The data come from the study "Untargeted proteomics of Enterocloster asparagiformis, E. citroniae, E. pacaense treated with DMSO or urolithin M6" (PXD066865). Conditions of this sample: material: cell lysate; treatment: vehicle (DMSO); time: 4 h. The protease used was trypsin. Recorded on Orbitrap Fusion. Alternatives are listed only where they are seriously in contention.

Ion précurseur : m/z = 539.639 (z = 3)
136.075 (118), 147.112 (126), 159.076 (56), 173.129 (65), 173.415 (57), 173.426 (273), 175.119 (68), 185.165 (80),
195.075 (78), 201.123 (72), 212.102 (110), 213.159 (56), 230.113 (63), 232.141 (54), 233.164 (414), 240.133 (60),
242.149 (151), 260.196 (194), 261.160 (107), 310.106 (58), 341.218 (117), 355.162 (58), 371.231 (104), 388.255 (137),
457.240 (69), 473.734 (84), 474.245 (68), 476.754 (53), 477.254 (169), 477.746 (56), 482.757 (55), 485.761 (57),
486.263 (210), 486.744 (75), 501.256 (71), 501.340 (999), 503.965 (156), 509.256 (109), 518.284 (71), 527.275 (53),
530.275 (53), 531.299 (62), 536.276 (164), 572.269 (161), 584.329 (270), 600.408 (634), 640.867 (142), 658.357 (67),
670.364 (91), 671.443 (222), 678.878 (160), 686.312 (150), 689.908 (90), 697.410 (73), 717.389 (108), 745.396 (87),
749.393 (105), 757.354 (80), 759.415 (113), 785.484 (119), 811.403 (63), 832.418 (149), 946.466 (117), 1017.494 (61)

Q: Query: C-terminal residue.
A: It is lysine (K).

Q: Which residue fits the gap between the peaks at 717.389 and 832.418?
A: The residue mass of aspartate (D) is 115.027, which matches the gap of 115.029.

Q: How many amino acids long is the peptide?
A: It has 15 residues.

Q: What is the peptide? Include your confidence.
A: FIKEAGADNAVLQLK (0.99)

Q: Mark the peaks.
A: y1 = 147.112 | internal VL-CO = 185.165 | internal VL = 213.159 | a2 = 233.164 | internal LQ = 242.149 | y2 = 260.196 | b2 = 261.160 | internal VLQ = 341.218 | y3-NH3 = 371.231 | y3 = 388.255 | b9++ = 473.734 | y4 = 501.340 | b10++ = 509.256 | y5 = 600.408 | y6 = 671.443 | y13++ = 678.878 | b7 = 717.389 | y7 = 785.484 | b8 = 832.418 | b9 = 946.466 | b10 = 1017.494